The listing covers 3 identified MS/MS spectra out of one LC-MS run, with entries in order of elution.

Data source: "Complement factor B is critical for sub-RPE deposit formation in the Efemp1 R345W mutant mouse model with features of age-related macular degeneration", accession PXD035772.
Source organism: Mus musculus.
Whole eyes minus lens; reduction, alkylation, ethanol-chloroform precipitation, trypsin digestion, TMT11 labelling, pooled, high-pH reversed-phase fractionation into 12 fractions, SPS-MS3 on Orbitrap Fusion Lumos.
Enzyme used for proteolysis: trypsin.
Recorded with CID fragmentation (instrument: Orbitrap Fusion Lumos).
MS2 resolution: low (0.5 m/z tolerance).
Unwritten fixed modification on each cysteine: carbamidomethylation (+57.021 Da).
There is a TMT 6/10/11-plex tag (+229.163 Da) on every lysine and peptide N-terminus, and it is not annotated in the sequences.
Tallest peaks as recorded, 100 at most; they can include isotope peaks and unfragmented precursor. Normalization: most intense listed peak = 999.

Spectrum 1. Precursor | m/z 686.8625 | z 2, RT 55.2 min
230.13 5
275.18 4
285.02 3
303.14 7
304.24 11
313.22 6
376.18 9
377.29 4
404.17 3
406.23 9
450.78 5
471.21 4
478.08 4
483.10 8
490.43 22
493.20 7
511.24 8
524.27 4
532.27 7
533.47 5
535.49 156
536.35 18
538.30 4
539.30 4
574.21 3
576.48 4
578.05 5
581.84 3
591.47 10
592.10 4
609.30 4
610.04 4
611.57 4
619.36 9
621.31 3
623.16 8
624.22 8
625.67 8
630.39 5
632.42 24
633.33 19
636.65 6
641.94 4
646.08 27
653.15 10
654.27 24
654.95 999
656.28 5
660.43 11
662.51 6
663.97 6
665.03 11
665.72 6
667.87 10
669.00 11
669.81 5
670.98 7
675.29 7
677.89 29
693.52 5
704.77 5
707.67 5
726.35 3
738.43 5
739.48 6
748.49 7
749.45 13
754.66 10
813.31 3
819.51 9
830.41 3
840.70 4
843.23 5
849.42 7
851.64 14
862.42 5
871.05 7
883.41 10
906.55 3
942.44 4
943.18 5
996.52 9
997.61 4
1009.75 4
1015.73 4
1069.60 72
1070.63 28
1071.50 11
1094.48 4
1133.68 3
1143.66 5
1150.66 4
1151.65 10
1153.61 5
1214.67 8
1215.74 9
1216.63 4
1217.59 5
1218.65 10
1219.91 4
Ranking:
1. M(ox)FTEENK	90%
Ion assignments: 490.43 = y(2); 677.89 = precursor-H2O²⁺

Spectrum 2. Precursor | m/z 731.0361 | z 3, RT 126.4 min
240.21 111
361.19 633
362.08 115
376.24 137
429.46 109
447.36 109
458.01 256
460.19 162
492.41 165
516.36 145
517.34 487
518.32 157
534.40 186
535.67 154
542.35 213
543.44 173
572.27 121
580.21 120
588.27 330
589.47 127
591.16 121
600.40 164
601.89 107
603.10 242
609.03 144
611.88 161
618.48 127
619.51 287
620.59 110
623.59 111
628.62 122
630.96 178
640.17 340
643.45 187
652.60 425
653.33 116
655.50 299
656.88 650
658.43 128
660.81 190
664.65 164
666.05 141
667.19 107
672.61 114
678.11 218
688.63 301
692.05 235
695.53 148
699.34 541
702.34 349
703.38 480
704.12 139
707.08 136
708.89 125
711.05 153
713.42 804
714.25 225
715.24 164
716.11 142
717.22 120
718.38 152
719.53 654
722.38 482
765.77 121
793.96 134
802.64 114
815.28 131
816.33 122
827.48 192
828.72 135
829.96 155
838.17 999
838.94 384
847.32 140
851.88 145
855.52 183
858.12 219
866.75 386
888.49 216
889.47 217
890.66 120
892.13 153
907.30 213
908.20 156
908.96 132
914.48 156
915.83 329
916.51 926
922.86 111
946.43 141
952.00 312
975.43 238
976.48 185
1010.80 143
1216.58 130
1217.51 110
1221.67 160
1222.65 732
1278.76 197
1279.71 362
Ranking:
1. QALLGDSSSQSWNAGVADR	90%
Ion assignments: 361.19 = y(3); 460.19 = y(4); 517.34 = y(5); 588.27 = y(6); 702.34 = y(7); 888.49 = y(8); 975.43 = y(9); 542.35 = b(3); 655.50 = b(4); 827.48 = b(6); 914.48 = b(7); 1216.58 = b(10); 609.03 = b(10)²⁺; 652.60 = b(11)²⁺; 802.64 = b(13)²⁺; 838.17 = b(14)²⁺; 866.75 = b(15)²⁺; 915.83 = b(16)²⁺; 362.08 = y(3) isotope; 518.32 = y(5) isotope; 589.47 = y(6) isotope; 976.48 = y(9) isotope; 1217.51 = b(10) isotope

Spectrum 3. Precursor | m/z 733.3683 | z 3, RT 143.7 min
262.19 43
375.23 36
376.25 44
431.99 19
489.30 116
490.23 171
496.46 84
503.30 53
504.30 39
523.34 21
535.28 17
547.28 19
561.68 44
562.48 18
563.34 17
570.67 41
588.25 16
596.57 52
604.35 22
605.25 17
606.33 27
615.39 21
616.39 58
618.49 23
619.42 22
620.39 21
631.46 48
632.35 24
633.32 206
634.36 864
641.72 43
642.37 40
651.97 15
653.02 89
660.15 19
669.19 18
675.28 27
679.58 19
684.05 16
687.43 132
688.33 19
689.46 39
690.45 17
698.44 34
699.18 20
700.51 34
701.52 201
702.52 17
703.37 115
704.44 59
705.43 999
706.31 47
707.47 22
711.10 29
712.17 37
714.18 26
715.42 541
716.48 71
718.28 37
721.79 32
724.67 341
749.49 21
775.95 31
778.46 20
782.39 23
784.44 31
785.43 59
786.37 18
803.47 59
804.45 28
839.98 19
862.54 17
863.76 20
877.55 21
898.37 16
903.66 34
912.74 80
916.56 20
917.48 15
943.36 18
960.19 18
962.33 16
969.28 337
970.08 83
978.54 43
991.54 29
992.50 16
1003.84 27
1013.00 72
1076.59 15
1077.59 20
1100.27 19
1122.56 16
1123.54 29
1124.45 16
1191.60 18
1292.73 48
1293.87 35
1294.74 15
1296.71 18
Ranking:
1. VYGAQNEMCLATQQLSR	90%
Ion assignments: 262.19 = y(2); 375.23 = y(3); 503.30 = y(4); 631.46 = y(5); 803.47 = y(7); 916.56 = y(8); 604.35 = y(10)²⁺; 991.54 = b(7); 496.46 = b(7)²⁺; 698.44 = b(10)²⁺; 784.44 = b(12)²⁺; 912.74 = b(14)²⁺; 969.28 = b(15)²⁺; 715.42 = y(6)-NH3; 785.43 = y(7)-H2O; 724.67 = b(11)-H2O²⁺; 632.35 = y(5) isotope; 716.48 = y(6)-NH3 isotope; 786.37 = y(7)-H2O isotope; 804.45 = y(7) isotope; 917.48 = y(8) isotope; 992.50 = b(7) isotope